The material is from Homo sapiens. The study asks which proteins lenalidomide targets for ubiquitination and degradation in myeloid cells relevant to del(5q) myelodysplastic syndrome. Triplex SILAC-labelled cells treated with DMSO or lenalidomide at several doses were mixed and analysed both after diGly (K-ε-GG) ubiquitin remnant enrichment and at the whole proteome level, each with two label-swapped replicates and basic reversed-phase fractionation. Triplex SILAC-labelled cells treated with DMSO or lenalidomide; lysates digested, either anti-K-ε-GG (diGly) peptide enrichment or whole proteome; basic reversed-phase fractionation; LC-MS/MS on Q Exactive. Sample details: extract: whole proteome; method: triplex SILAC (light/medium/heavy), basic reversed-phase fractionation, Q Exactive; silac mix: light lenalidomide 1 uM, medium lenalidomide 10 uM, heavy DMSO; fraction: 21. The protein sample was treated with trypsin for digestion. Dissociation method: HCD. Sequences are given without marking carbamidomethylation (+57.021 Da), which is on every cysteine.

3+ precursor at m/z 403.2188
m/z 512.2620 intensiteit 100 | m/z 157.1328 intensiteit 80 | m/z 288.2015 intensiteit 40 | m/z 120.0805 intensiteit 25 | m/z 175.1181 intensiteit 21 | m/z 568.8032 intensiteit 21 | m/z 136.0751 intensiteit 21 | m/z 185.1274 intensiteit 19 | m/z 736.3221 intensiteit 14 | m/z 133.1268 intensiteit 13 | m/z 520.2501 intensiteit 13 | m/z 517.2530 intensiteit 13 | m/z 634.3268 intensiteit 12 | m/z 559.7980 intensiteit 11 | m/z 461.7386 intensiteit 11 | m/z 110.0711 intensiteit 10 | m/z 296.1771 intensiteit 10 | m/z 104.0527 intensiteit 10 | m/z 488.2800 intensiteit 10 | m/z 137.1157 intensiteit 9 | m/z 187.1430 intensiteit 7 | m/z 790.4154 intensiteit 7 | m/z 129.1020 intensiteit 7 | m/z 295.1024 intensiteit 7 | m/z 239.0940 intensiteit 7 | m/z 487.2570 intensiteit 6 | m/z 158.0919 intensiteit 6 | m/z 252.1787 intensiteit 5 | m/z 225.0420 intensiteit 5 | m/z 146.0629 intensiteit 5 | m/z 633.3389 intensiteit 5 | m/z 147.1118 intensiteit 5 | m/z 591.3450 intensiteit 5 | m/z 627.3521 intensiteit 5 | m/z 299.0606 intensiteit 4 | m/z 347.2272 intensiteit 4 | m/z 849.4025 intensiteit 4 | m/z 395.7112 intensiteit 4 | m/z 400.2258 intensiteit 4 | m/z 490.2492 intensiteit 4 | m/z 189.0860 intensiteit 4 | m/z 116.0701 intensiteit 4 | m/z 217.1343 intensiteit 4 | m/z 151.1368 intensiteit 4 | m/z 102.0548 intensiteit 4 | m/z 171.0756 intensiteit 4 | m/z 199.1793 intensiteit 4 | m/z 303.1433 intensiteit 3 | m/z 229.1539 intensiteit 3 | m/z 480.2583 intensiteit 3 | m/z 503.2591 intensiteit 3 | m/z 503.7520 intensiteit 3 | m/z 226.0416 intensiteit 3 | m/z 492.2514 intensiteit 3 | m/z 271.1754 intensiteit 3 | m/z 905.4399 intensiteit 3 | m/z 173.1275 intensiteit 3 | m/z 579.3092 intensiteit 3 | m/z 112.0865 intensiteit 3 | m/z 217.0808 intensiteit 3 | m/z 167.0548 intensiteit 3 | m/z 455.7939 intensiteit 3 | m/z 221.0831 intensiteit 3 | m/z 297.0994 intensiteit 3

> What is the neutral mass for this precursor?
Mass (neutral) 1206.635 Da, computed as (m/z − 1.00728) × 3.

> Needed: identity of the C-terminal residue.
It is arginine (R).

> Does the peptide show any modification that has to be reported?
None to report.

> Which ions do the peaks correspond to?
| m/z | ion |
|---|---|
| 512.26 | y8^2 |
| 157.13 | a2 |
| 288.20 | y2 |
| 175.12 | y1 |
| 568.80 | y9^2 |
| 136.08 | immonium Y |
| 185.13 | b2 |
| 520.25 | YRAE internal |
| 559.80 | y9-H2O^2 |
| 461.74 | y7^2 |
| 488.28 | y4 |
| 790.42 | y6-NH3 |
| 158.09 | y1-NH3 |
| 627.35 | y5-NH3 |
| 395.71 | y6-NH3^2 |
| 189.09 | TD-CO internal |
| 102.05 | immonium E |
| 503.26 | y8-H2O^2 |
| 503.75 | y8-NH3^2 |
| 271.18 | y2-NH3 |
| 905.44 | y7-NH3 |
| 112.09 | immonium R-NH3 |
| 217.08 | TD internal |

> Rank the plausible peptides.
ALTDYRAELR
Estimated probability: 99%

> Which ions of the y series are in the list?
y1, y2, y4, y7, y8 and y9.